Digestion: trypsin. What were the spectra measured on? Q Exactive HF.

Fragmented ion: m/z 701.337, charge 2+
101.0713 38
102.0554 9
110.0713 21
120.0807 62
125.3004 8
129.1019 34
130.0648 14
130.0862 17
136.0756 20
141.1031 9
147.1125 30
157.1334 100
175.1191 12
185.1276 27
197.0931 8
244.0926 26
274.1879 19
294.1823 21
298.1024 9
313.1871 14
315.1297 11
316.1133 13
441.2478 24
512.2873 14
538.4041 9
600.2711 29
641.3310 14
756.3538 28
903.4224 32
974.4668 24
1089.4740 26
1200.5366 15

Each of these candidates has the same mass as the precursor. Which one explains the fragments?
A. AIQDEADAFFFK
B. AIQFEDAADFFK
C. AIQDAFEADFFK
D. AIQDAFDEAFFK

Best fit: D

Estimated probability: 99%
Peak annotations:
101.0713 immonium Q
102.0554 immonium E
120.0807 immonium F
129.1019 y1-18
130.0862 y1-17
147.1125 y1
157.1334 a2
185.1276 b2
244.0926 int. QD
294.1823 y2
298.1024 int. DEA-18
313.1871 b3
315.1297 int. QDA
316.1133 int. DEA
441.2478 y3
512.2873 y4
600.2711 y10-18^2
641.3310 y5
756.3538 y6
903.4224 y7
974.4668 y8
1089.4740 y9
1200.5366 y10-17